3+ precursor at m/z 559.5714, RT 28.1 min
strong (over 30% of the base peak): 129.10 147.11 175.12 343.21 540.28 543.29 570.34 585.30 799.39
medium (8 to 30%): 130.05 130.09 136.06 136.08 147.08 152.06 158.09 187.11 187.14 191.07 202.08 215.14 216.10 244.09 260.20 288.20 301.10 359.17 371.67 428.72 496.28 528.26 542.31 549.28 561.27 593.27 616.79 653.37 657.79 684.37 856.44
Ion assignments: y1 +R 175.12, y3 +PA 343.21, y6 +GGI 570.34, y11^2+ 593.27, y12^2+ +E 657.79, b3 +GGT 216.10, y1-NH3 158.09, y7-CH4SO 653.37, y11-CH4SO^2+ 561.27
Proposed peptide: GGTM[Oxidation]ETDDHM[Oxidation]GGIPAR
Probability correct: 90%
Runners-up: none in contention
Theoretical neutral mass: 1675.6930 Da | Intensity explained: 26% | Stretches of unproven order: G1-T3, T6-M10, G11-I13, P14-A15

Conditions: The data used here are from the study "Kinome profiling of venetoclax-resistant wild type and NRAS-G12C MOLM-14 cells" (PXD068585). Sample origin: Homo sapiens. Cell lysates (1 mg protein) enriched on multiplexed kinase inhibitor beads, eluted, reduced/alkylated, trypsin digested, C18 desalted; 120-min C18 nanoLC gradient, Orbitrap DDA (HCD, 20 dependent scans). Conditions of this sample: strain: MOLM-14; material: cells; genotype: NRAS G12C; extract: multiplexed kinase inhibitor bead enrichment. The protein sample was treated with trypsin for digestion. Note that the data were acquired on Q Exactive HF with HCD fragmentation.